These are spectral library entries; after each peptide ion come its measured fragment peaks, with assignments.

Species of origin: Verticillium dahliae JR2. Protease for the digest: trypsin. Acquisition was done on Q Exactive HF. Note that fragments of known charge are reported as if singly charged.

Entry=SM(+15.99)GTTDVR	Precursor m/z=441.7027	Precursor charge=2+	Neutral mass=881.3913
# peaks
66.943 = 1 | 70.066 = 2
74.061 = 2 "imm. T" | 95.423 = 1
126.847 = 1 | 136.040 = 17
137.047 = 5 | 143.082 = 19
153.066 = 2 | 154.050 = 44
158.964 = 1 | 171.077 = 26 "b2-CH4SO"
175.118 = 11 "y1" | 200.039 = 12
205.065 = 2 "internal-M(+15.99)G" | 218.049 = 5
223.662 = 1 | 228.098 = 2 "b3-CH4SO"
235.075 = 17 "b2" | 248.102 = 1
257.160 = 2 "y2-NH3" | 274.188 = 100 "y2"
357.185 = 2 | 374.174 = 2
375.146 = 2 | 383.181 = 2
389.216 = 3 "y3" | 399.132 = 1
490.264 = 8 "y4" | 527.208 = 2
545.220 = 2 "b6-CH4SO" | 591.308 = 8 "y5"
630.321 = 7 "y6-H2O" | 648.333 = 71 "y6"
731.368 = 8 "y7-CH4SO" | 769.415 = 1
818.401 = 9
//
P(correct): 99%

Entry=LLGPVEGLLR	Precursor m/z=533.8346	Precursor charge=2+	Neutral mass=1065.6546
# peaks
84.045 = 7 "imm. E-H2O" | 84.081 = 12
86.097 = 84 "imm. L/I" | 102.056 = 6 "imm. E"
110.072 = 2 | 120.081 = 7
127.087 = 9 "internal-GP-CO" | 129.103 = 22
135.957 = 2 | 136.076 = 11
143.118 = 3 "internal-LG-CO" | 147.114 = 5
155.082 = 16 "internal-GP" | 159.076 = 1
159.092 = 2 | 169.134 = 9 "internal-PV-CO"
171.113 = 2 "internal-LG" | 173.128 = 2
175.119 = 14 "y1" | 183.113 = 6
195.077 = 3 | 195.113 = 1
197.129 = 7 "internal-PV" | 199.181 = 50 "a2"
200.140 = 6 | 201.124 = 20 "internal-VE-CO"
211.108 = 3 "internal-VE-H2O" | 213.088 = 8
221.088 = 1 | 226.156 = 3
227.176 = 14 "b2" | 228.135 = 13
229.119 = 3 "internal-VE" | 235.108 = 2
239.095 = 2 | 242.188 = 1
243.135 = 2 | 254.150 = 3 "internal-GPV"
275.208 = 2 | 276.173 = 2
284.195 = 2 "b3" | 288.204 = 2 "y2"
296.196 = 3 | 326.173 = 2 "internal-PVE"
369.143 = 1 | 420.754 = 3 "y8++"
421.243 = 7 | 451.265 = 3
458.309 = 24 "y4" | 482.288 = 3
538.273 = 2 | 579.359 = 2
587.353 = 42 "y5" | 598.337 = 17
622.390 = 2 | 629.400 = 2
686.422 = 17 "y6" | 727.379 = 10
744.424 = 3 | 783.474 = 34 "y7"
840.492 = 100 "y8" | 842.482 = 2
953.571 = 9 "y9" | 1024.806 = 2
//
P(correct): 99%